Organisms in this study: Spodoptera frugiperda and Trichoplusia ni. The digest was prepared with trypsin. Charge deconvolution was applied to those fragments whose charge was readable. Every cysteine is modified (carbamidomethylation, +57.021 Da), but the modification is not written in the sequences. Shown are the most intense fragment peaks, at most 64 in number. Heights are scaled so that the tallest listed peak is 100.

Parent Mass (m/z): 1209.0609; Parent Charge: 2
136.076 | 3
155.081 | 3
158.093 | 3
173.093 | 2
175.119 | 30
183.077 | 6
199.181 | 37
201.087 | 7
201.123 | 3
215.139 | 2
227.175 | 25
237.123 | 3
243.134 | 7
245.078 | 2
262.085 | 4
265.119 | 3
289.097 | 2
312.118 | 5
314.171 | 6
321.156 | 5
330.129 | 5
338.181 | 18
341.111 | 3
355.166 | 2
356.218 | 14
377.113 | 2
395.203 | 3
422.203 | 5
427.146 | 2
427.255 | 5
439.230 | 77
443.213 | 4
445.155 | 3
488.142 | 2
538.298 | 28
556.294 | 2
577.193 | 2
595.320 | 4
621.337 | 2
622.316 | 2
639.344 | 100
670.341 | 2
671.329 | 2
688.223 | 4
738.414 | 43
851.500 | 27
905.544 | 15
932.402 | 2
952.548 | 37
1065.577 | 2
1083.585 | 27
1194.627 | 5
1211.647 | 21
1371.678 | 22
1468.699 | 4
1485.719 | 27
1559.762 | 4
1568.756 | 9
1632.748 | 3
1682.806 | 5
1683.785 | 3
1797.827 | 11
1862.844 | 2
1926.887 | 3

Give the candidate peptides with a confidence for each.
LIEAEDNM(ox)NCQMTLVTVTYR
Reliability: near certain

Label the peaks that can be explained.
175.119 y1
338.181 y2
439.230 y3
538.298 y4
639.344 y5
738.414 y6
851.500 y7
952.548 y8
1083.585 y9
1211.647 y10
1371.678 y11
1485.719 y12
1632.748 y13
227.175 b2
356.218 b3
427.255 b4
556.294 b5
671.329 b6
932.402 b8
158.093 y1-NH3
321.156 y2-NH3
422.203 y3-NH3
621.337 y5-H2O
622.316 y5-NH3
1065.577 y9-H2O
1194.627 y10-NH3
1468.699 y12-NH3
1568.756 y13-CH4SO
1682.806 y14-CH4SO
1797.827 y15-CH4SO
199.181 a2
173.093 EA-CO internal
183.077 EA-H2O internal
201.087 EA internal
201.123 VT internal
215.139 TL internal
237.123 TY-CO internal
243.134 IE internal
245.078 ED internal
262.085 NM(ox) internal
265.119 TY internal
289.097 CQ internal
312.118 EAE-H2O internal
314.171 IEA internal
330.129 EAE internal
377.113 DNM(ox) internal
443.213 IEAE internal
445.155 EAED internal
136.076 immonium Y

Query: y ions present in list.
y1, y2, y3, y4, y5, y6, y7, y8, y9, y10, y11, y12 and y13.

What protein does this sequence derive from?
Small nuclear ribonucleoprotein Sm D3 (LOC118274735, A0A9R0DCQ1, Spodoptera frugiperda), residues 32 to 51.

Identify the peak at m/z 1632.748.
The ion observed at m/z 1632.748 is y13. It represents the last 13 residues (MNCQMTLVTVTYR), charge 1+.

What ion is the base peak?
That's y5 at m/z 639.344, in other words the last 5 residues (TVTYR), charge 1+.